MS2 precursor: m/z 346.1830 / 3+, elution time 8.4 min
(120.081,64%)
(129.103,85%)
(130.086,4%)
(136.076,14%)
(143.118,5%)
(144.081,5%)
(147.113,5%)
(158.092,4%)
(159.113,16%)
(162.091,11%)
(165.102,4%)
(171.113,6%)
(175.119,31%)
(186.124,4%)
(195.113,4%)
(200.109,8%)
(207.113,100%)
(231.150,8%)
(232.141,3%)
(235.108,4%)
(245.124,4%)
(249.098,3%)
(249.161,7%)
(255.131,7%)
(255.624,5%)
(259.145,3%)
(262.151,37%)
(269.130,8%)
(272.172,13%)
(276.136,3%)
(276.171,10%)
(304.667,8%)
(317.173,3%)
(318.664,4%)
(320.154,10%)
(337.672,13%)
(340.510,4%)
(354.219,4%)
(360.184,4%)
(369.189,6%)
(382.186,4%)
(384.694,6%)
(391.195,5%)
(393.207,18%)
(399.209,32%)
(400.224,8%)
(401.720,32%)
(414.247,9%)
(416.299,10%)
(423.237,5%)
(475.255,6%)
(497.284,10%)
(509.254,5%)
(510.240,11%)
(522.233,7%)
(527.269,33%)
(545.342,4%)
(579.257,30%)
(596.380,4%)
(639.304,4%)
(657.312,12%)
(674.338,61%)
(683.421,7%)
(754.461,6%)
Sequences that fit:
1) SFKFQHSR (99%)
Chemical formula: C47H69N15O12
Monoisotopic mass: 1035.5250 Da
Error: +2.1 ppm
Matched intensity: 59%
Bonds covered: 7 of 7
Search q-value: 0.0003
Protein's organism: Mus musculus
Residues whose order the peaks leave open: none
Fragment ions: 207.113 is a2; 120.081 is Imm-F; 674.338 is y5; 262.151 is y2; 527.269 is y4; 399.209 is y3; 401.720 is y6^2+; 175.119 is y1; 393.207 is y6-NH3^2+; 337.672 is y5^2+; 657.312 is y5-NH3; 510.240 is y4-NH3; 276.171 is internal FK; 200.109 is y3^2+; 255.131 is y4-H2O^2+; 475.255 is y7^2+; 509.254 is y4-H2O; 255.624 is y4-NH3^2+; 423.237 is internal FKF; 382.186 is y3-NH3; 158.092 is y1-NH3; 235.108 is b2; 340.510 is parent-NH3^3+; 245.124 is y2-NH3; 276.136 is internal FQ; 317.173 is y7^3+

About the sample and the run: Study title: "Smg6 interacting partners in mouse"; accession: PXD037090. Sample: Mus musculus. Recorded for this sample: material: testis lysate; treatment: immunoprecipitation with anti-SMG7. The proteins were cleaved with trypsin. Spectra were acquired by HCD fragmentation; the instrument was LTQ Orbitrap Elite.